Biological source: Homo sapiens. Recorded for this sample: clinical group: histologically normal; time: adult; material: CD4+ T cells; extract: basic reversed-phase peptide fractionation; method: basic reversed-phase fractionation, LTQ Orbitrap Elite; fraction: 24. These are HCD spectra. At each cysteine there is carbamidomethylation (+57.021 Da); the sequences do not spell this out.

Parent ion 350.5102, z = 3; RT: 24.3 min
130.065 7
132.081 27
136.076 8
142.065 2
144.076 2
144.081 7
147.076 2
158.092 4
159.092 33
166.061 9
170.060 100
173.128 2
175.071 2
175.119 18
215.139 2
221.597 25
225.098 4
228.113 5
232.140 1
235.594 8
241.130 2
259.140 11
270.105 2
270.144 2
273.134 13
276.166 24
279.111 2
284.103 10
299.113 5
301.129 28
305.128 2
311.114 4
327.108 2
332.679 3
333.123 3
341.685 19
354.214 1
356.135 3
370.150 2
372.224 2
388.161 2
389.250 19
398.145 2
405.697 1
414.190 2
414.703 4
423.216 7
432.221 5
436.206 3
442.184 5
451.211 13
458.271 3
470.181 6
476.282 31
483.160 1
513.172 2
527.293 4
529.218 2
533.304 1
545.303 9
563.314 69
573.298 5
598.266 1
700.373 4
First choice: WYHSSLTR, probability 99%
PTMs: none
Mass error: -0.2 ppm
Bond coverage: 7 of 7
Organism: Homo sapiens
Precursor neutral mass: 1048.509 Da
Ion assignments:
mz,ion
136.076,immonium Y
147.076,int(SS-CO)
158.092,y1-NH3
159.092,immonium W
175.071,int(SS)
175.119,y1
215.139,int(LT)
225.098,int(HS)
259.140,y2-NH3
273.134,int(YH-CO)
276.166,y2
301.129,int(YH)
341.685,y6-H2O²⁺
370.150,int(YHS-H2O)
372.224,y3-NH3
388.161,int(YHS)
389.250,y3
423.216,y7-H2O²⁺
432.221,y7²⁺
458.271,y4-H2O
476.282,y4
545.303,y5-H2O
563.314,y5
700.373,y6